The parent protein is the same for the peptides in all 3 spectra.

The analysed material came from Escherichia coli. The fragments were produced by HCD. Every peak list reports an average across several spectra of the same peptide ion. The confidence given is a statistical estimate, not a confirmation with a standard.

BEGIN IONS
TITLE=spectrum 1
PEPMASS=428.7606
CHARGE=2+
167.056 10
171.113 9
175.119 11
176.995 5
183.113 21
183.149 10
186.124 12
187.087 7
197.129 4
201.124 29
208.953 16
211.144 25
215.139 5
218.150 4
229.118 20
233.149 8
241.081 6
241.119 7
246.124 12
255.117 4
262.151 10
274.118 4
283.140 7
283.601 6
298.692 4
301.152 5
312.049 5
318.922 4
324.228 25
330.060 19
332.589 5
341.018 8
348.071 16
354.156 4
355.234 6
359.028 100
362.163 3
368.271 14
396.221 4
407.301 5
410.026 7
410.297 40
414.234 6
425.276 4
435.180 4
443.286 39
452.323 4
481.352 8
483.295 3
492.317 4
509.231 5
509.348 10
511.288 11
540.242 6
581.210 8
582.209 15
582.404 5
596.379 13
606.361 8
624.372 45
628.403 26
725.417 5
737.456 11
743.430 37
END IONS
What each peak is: 233.149 is y2 +LT | 443.286 is y4 +PL | 628.403 is y6 +GK | 743.430 is y7 +D | 229.118 is b2 +LD | 414.234 is b4 +GK | 511.288 is b5 +P | 624.372 is b6 +L | 737.456 is b7 +L | 215.139 is y2-H2O | 425.276 is y4-H2O | 725.417 is y7-H2O | 396.221 is b4-H2O | 606.361 is b6-H2O | 201.124 is a2 | 483.295 is a5 | 596.379 is a6 | 301.152 is int(DGK) | 324.228 is int(PLL) | 452.323 is int(KPLL)
Putative IDs:
* LDGKPLLT: high

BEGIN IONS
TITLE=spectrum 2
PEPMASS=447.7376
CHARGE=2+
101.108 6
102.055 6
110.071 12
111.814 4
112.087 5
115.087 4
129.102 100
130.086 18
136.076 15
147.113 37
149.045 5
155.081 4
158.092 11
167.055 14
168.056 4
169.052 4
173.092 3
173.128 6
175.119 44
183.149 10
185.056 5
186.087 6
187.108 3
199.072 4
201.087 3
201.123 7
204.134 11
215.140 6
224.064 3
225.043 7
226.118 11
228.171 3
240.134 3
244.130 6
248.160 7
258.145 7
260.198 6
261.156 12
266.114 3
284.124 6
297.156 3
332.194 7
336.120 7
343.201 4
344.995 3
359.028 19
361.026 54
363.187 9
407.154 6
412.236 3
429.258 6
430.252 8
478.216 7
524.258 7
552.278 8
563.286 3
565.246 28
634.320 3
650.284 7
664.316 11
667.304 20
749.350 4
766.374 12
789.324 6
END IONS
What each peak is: 147.113 is y1 +K | 261.156 is y2 +N | 332.194 is y3 +A | 552.278 is y5 +GY | 667.304 is y6 +N(+0.98) | 766.374 is y7 +V | 228.171 is b2 +KV | 343.201 is b3 +N(+0.98) | 563.286 is b5 +GY | 634.320 is b6 +A | 129.102 is y1-H2O | 130.086 is y1-NH3 | 244.130 is y2-NH3 | 650.284 is y6-NH3 | 749.350 is y7-NH3 | 101.108 is a1 | 336.120 is int(N(+0.98)GY) | 407.154 is int(N(+0.98)GYA) | 136.076 is Y immonium
Putative IDs:
* KVN(+0.98)GYANK: high

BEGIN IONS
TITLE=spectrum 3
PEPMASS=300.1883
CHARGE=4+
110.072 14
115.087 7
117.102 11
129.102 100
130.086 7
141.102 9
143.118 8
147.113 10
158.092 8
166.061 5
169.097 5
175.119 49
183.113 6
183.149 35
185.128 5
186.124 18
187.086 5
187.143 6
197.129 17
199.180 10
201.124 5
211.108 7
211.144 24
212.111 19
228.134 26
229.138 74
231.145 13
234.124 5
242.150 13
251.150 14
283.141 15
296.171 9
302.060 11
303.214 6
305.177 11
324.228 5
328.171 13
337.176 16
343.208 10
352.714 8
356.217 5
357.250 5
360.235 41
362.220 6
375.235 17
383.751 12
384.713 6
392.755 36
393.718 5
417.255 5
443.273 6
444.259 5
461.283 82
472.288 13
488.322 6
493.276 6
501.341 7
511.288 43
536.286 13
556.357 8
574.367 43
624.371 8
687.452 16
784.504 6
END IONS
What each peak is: 175.119 is y1 +R | 303.214 is y2 +K | 360.235 is y3 +G | 461.283 is y4 +T | 231.145 is y4^2 | 574.367 is y5 +L | 687.452 is y6 +L | 784.504 is y7 +P | 392.755 is y7^2 | 362.220 is y10^3 +DGK | 511.288 is b5 | 624.371 is b6 +L | 158.092 is y1-NH3 | 343.208 is y3-NH3 | 443.273 is y4-H2O | 444.259 is y4-NH3 | 556.357 is y5-H2O | 383.751 is y7-H2O^2 | 211.108 is b2-H2O | 493.276 is b5-H2O | 201.124 is a2 | 324.228 is int(PLL)
Putative IDs:
* LDGKPLLTGKR: high

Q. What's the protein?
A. Glutaredoxin 2 (grxB, P0AC59).

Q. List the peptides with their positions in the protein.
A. LDGKPLLT (72-79), LDGKPLLTGKR (72-82), KVNGYANK (92-99).

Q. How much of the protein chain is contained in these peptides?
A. Coverage: 19 of 215 residues, 9%.